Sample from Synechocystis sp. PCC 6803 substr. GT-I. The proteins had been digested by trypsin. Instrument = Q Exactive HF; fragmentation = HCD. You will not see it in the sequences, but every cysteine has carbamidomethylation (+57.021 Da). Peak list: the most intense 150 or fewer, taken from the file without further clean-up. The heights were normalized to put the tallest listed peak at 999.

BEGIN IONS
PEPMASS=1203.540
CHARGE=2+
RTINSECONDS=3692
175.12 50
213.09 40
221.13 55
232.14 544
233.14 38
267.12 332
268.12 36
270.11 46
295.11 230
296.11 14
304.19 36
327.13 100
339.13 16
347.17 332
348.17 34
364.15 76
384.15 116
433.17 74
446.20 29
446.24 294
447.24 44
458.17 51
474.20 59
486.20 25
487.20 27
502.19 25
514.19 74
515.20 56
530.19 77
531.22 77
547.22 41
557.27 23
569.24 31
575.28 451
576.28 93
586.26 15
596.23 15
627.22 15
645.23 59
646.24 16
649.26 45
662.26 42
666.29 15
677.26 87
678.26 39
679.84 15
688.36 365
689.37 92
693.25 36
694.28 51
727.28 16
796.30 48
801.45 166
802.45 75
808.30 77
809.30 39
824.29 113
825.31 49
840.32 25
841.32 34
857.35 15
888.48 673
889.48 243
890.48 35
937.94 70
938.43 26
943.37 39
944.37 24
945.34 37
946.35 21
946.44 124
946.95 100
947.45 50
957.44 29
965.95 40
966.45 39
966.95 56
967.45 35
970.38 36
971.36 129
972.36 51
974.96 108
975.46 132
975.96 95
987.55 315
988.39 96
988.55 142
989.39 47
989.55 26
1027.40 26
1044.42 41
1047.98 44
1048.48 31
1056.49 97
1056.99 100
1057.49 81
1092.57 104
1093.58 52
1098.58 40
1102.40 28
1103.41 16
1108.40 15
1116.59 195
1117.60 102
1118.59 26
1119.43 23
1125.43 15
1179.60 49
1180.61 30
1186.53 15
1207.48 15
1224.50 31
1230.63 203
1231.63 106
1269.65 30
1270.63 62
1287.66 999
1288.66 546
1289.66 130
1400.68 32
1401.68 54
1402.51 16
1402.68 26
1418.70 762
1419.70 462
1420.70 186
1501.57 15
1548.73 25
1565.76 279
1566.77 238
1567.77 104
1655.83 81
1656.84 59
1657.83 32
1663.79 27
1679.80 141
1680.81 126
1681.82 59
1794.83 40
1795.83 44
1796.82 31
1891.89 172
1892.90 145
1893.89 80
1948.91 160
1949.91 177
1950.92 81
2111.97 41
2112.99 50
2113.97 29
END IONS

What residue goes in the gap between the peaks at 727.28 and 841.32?
The step is 114.04; asparagine (N) has residue mass 114.04 and matches it.

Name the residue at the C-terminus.
R (arginine).

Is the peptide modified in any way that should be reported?
No, none.

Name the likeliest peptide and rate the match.
* MYYGPDNFMGNEVSLLEVDGR - 99%

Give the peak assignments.
175.12: y1+ | 213.09: int PD | 232.14: y2+ | 233.14: y2+ iso1 | 267.12: a2+ | 268.12: a2+ iso1 | 270.11: int GPD | 295.11: b2+ | 296.11: b2+ iso1 | 327.13: int PDN | 347.17: y3+ | 348.17: y3+ iso1 | 384.15: int YYG | 433.17: int YGPD | 446.24: y4+ | 447.24: y4+ iso1 | 458.17: b3+ | 474.20: int PDNF | 557.27: y5-H2O+ | 575.28: y5+ | 576.28: y5+ iso1 | 662.26: int PDNFMG | 688.36: y6+ | 689.37: y6+ iso1 | 727.28: b6+ | 801.45: y7+ | 802.45: y7+ iso1 | 824.29: b7-NH3+ | 841.32: b7+ | 888.48: y8+ | 889.48: y8+ iso1 | 890.48: y8+ iso2 | 937.94: y17-NH3++ | 938.43: y17-NH3++ iso1 | 946.44: y17++ | 946.95: y17++ iso1 | 947.45: y17++ iso2 | 965.95: y18-H2O++ | 966.45: y18-H2O++ iso1 | 966.95: y18-H2O++ iso2 | 967.45: y18-H2O++ iso3 | 970.38: b8-H2O+ | 971.36: b8-NH3+ | 972.36: b8-NH3+ iso1 | 974.96: y18++ | 975.46: y18++ iso1 | 975.96: y18++ iso2 | 987.55: y9+ | 988.39: b8+ | 988.55: y9+ iso1 | 989.39: b8+ iso1 | 989.55: y9+ iso2 | 1047.98: y19-NH3++ | 1048.48: y19-NH3++ iso1 | 1056.49: y19++ | 1056.99: y19++ iso1 | 1057.49: y19++ iso2 | 1098.58: y10-H2O+ | 1102.40: b9-NH3+ | 1103.41: b9-NH3+ iso1 | 1116.59: y10+ | 1117.60: y10+ iso1 | 1118.59: y10+ iso2 | 1119.43: b9+ | 1230.63: y11+ | 1231.63: y11+ iso1 | 1269.65: y12-H2O+ | 1270.63: y12-NH3+ | 1287.66: y12+ | 1288.66: y12+ iso1 | 1289.66: y12+ iso2 | 1400.68: y13-H2O+ | 1401.68: y13-NH3+ | 1402.51: b12-NH3+ | 1402.68: y13-NH3+ iso1 | 1418.70: y13+ | 1419.70: y13+ iso1 | 1420.70: y13+ iso2 | 1501.57: b13-NH3+ | 1548.73: y14-NH3+ | 1565.76: y14+ | 1566.77: y14+ iso1 | 1567.77: y14+ iso2 | 1679.80: y15+ | 1680.81: y15+ iso1 | 1681.82: y15+ iso2 | 1794.83: y16+ | 1795.83: y16+ iso1 | 1796.82: y16+ iso2 | 1891.89: y17+ | 1892.90: y17+ iso1 | 1893.89: y17+ iso2 | 1948.91: y18+ | 1949.91: y18+ iso1 | 1950.92: y18+ iso2 | 2111.97: y19+

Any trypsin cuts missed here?
There are none.